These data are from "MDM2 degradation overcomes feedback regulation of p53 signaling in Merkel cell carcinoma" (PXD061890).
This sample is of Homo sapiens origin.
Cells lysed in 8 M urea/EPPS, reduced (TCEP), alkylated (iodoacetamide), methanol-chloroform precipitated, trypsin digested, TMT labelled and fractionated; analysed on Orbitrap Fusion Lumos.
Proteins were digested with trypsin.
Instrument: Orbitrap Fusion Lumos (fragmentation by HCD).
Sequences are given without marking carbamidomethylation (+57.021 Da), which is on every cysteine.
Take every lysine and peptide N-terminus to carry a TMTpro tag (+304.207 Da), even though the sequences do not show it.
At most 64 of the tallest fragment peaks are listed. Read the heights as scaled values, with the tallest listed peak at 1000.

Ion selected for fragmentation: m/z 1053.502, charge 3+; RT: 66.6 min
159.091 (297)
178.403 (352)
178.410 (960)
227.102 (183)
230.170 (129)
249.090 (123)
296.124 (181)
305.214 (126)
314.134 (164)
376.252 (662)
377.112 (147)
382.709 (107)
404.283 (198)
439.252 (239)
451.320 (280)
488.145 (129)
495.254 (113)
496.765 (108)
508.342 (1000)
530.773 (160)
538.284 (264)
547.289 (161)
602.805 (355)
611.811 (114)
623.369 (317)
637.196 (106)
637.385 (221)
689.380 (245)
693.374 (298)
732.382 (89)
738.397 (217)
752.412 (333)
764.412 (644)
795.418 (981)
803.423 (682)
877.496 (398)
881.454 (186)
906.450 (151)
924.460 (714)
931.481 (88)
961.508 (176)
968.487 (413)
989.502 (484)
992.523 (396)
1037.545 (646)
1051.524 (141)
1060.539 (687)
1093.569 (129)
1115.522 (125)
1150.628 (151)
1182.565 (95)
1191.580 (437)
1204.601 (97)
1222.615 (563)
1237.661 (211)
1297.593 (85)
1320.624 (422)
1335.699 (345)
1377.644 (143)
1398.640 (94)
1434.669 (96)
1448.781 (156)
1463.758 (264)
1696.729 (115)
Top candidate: VSSDALDTELLTM[Oxidation]TDMM[Oxidation]SEDEGK
Estimated probability: 55%
Close rivals: VSSDALDTELLTMTDM[Oxidation]M[Oxidation]SEDEGK [40%]; VSSDALDTELLTM[Oxidation]TDM[Oxidation]MSEDEGK [5%]
Positional isomers that this scan does not fully resolve.
From protein: Zinc finger MYM-type protein 2 (ZMYM2, Q9UBW7)
Measured neutral mass: 3157.484 Da
Fragment annotation (best match):
y2: 508.342
b5: 764.412
b9: 1222.615
y6: 968.487
b6: 877.496
b7: 992.523
b10: 1335.699
y4: 752.412
b4: 693.374
y1: 451.320
y3: 637.385
b1: 404.283
y5: 881.454
b11: 1448.781
y7-64: 1051.524
b8: 1093.569
cleaved tag: 305.214
y7: 1115.522
b9-18: 1204.601
y8-64: 1182.565
y10-64: 1398.640
y9-64: 1297.593
Probably mixed in: APSENWAMEGGM[Oxidation]DPESLLEGDDGK [z=3] - y3 623.369, b4 689.380, y4 738.397, y5 795.418, b5 803.423, y6 924.460, b6 989.502, y7 1037.545, b7 1060.539, y8 1150.628, b8 1191.580, y9 1237.661, b9 1320.624, b10 1377.644, b11 1434.669, y11 1463.758, b13 1696.729